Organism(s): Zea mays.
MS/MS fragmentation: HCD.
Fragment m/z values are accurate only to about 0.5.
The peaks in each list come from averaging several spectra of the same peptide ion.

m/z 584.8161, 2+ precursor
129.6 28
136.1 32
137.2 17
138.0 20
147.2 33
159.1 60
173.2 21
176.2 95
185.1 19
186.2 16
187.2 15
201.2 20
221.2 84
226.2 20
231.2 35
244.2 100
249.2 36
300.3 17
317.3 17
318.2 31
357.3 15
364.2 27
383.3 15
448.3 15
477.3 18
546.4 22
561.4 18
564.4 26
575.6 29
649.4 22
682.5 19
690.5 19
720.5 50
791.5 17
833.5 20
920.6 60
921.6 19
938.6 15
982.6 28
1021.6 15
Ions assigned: y1 at 147.2, y2 at 244.2, y3 at 357.3, y6 at 720.5, y7 at 833.5, y8 at 920.6, y9 at 1021.6, b2 at 249.2, y2-H2O at 226.2, b2-H2O at 231.2, b3-H2O at 318.2, a2 at 221.2, y5 or b6 at 649.4, immonium Y at 136.1, y8 iso1 at 921.6
Proposed peptides:
1) FTSLAEYIPK (confidence 99%)
Modifications: none | Chemical formula: C56H85N11O16 | Calculated monoisotopic mass: 1167.6176 Da | Share of listed intensity explained: 48% | Bond coverage: 7 of 9 | Residues the ladder does not order: A5-Y7